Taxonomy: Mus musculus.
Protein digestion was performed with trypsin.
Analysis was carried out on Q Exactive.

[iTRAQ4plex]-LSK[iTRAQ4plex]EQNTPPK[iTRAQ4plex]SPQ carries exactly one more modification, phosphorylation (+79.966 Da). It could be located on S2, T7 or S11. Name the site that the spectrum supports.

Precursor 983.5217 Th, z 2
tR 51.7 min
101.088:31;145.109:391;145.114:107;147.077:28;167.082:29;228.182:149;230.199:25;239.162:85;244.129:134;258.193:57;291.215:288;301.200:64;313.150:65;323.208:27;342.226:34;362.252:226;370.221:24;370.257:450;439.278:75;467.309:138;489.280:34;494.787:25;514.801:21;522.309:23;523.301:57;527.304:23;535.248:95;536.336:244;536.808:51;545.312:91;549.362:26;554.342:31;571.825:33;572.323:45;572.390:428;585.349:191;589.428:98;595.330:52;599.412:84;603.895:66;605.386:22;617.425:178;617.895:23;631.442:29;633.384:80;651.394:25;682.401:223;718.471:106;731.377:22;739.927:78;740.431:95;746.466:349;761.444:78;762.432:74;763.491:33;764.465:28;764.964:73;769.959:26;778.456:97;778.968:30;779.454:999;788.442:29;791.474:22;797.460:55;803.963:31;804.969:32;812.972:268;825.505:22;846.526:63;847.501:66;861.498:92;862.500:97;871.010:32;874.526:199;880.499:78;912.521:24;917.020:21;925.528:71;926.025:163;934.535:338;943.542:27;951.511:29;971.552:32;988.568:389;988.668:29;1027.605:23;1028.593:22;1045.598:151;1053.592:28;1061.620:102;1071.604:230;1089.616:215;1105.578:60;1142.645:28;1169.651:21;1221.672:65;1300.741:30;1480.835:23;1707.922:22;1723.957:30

What is seen for b7^2+ at 545.312, b10^2+ at 778.456 and b7 at 1089.616 fits S11 and does not fit T7. b4 at 746.466, b6 at 988.568 and b7 at 1089.616: consistent with S11, not with S2. It is on S11, making the peptide [iTRAQ4plex]-LSK[iTRAQ4plex]EQNTPPK[iTRAQ4plex]S[Phospho]PQ.

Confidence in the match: confident, 99%
Interpreted peaks:
ion	m/z
y1	147.077
y2	244.129
b1	258.193
b3	617.425
b4	746.466
b5	874.526
b6	988.568
b6^2+	494.787
b7	1089.616
b7^2+	545.312
b10^2+	778.456
y3-98	313.150
y4-98	585.349
y5-98	682.401
y6-98	779.454
y7-98	880.499
y11-98^2+	762.432
b3-18	599.412
b7-18	1071.604
b8-17	1169.651
b11-98^2+	812.972
b12-98^2+	861.498
a1	230.199
a3	589.428
a4	718.471
a5	846.526
a7	1061.620
prec-98^2+	934.535
internal-PK[iTRAQ4plex]	370.257
internal-PPK[iTRAQ4plex]	467.309
internal-SK[iTRAQ4plex]E	489.280
intact tag	145.109